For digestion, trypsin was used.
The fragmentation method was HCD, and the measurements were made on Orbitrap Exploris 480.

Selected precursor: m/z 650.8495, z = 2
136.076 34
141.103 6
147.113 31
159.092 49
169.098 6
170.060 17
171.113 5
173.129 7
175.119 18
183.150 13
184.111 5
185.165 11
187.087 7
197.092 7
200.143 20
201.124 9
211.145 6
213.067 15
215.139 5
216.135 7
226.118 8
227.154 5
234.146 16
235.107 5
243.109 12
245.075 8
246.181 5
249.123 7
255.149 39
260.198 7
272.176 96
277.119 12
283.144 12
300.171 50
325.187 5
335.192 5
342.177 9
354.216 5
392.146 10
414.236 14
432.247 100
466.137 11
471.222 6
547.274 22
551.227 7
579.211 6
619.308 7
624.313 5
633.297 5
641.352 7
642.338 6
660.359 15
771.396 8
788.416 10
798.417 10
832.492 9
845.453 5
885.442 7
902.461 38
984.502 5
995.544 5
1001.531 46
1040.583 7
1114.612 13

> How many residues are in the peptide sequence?
Residue count: 11.

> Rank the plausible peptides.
{"WLVNQIDPTSK": "99%"}

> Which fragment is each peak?
y1 147.113, y2 234.146, y3 335.192, y4 432.247, y5 547.274, y6 660.359, y7 788.416, y8 902.461, y9 1001.531, y10 1114.612, b2 300.171, y2-H2O 216.135, y4-H2O 414.236, y7-NH3 771.396, y8-NH3 885.442, y9-NH3 984.502, b5-NH3 624.313, a2 272.176, p-NH3^2+ 642.338, int(NQ) 243.109, int(VNQ) 342.177, int(NQID) 471.222, W immonium 159.092

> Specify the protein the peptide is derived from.
AAA+ ATPase domain-containing protein (A0A8R1WFX0), residues 32 to 42; it is shared, with other genes numbering 1.

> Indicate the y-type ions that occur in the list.
y1, y2, y3, y4, y5, y6, y7, y8, y9 and y10.

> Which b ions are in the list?
b2.